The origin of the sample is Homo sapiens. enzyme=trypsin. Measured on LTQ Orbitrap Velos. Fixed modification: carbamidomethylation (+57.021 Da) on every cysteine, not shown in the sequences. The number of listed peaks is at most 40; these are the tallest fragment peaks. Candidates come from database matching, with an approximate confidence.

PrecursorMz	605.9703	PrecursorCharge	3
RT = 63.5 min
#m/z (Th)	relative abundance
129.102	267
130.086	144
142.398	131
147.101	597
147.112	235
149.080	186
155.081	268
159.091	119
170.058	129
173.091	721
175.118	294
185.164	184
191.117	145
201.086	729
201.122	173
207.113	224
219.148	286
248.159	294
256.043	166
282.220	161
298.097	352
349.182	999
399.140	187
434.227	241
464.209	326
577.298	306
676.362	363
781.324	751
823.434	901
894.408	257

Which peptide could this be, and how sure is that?
CHTGPLDLVFVIDSSR
Assignment confidence: high, 99%

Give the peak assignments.
155.08	internal GP
175.12	y1
298.10	b2
349.18	y3
399.14	b3
464.21	y4
577.30	y5
676.36	y6
781.32	b7
823.43	y7
894.41	b8

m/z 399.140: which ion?
Ion: b3. m/z: 399.140. Corresponds to the first 3 residues (CHT), charge 1+.

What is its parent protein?
Matrilin-4 (MATN4, O95460), residues 28 to 43.

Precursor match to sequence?
With a calculated m/z of 605.9734, the error comes to -5.2 ppm.